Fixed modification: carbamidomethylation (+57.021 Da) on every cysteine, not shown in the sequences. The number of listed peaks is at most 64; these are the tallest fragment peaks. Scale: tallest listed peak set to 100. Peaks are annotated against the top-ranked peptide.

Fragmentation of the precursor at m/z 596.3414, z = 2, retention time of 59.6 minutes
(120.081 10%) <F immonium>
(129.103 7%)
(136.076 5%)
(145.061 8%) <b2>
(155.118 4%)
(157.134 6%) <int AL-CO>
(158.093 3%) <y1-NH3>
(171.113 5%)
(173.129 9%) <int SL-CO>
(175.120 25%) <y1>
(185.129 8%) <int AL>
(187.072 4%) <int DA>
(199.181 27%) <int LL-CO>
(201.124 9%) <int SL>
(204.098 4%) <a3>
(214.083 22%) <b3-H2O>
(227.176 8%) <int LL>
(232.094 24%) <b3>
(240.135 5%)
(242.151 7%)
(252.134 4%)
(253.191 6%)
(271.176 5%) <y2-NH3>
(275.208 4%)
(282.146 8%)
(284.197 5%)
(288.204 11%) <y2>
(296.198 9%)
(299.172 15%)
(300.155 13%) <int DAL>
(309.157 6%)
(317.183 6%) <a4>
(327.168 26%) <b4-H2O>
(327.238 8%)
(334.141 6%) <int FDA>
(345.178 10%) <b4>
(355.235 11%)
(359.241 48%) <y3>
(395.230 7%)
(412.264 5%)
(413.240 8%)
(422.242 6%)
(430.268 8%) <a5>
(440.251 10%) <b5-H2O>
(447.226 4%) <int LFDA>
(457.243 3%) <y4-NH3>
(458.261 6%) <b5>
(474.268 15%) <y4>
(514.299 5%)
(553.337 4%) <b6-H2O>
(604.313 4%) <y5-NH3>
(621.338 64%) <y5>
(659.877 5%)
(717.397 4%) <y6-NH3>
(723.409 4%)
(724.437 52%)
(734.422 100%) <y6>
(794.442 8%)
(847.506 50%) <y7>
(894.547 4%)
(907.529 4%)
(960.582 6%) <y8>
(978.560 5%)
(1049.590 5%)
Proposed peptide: SGSLLLFDALR
Certainty: 99%
Close rivals: -
Chemical formula: C54H90N14O16
Monoisotopic mass: 1190.6659 Da
Precursor error: +1.9 ppm
Share of listed intensity explained: 72%
Protein: Adenylyltransferase and sulfurtransferase MOCS3 (MOCS3, O95396)
Residues: 272-282
Taxon: Homo sapiens
Observed mass: 1190.668 Da

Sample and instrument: The sample was taken from Homo sapiens. Fragmentation technique: HCD.